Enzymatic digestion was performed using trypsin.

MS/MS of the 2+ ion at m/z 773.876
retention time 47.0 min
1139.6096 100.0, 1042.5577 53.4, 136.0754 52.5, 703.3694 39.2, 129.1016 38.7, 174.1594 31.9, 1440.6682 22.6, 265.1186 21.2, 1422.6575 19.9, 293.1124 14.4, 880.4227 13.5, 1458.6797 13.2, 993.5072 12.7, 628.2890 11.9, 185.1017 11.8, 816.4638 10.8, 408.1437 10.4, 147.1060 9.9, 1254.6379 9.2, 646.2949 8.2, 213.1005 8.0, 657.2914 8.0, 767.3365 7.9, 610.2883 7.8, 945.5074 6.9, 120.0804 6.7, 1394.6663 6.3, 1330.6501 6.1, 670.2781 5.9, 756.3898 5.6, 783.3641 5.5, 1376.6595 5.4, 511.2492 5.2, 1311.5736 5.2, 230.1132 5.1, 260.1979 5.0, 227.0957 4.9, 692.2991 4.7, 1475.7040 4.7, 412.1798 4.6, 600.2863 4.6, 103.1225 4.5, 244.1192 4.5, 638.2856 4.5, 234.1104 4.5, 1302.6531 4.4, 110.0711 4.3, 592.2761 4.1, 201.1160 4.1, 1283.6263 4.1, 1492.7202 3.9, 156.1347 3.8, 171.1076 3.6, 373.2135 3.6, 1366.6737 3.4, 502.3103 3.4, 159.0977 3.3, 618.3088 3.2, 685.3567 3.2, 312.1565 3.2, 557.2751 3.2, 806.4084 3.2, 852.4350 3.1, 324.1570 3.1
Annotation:
| m/z | ion |
|---|---|
| 260.1979 | y2 |
| 816.4638 | y6 |
| 945.5074 | y7 |
| 1042.5577 | y8 |
| 1139.6096 | y9 |
| 1254.6379 | y10 |
| 293.1124 | b2 |
| 408.1437 | b3 |
| 129.1016 | y1-H2O |
| 265.1186 | a2 |
| 324.1570 | int PPE |
| 557.2751 | int WQEI |
| 767.3365 | int PPEWQE |
| 783.3641 | int PEWQEI |
| 136.0754 | immonium Y |
Candidate: YEDPPEWQEIIK
Confidence: 99%
Not ruled out: none
Mods: none | Formula: C72H103N15O23 | Monoisotopic mass: 1545.7351 Da | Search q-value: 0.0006 | Order taken from the database: Y1-E2, W7-I10, I11-K12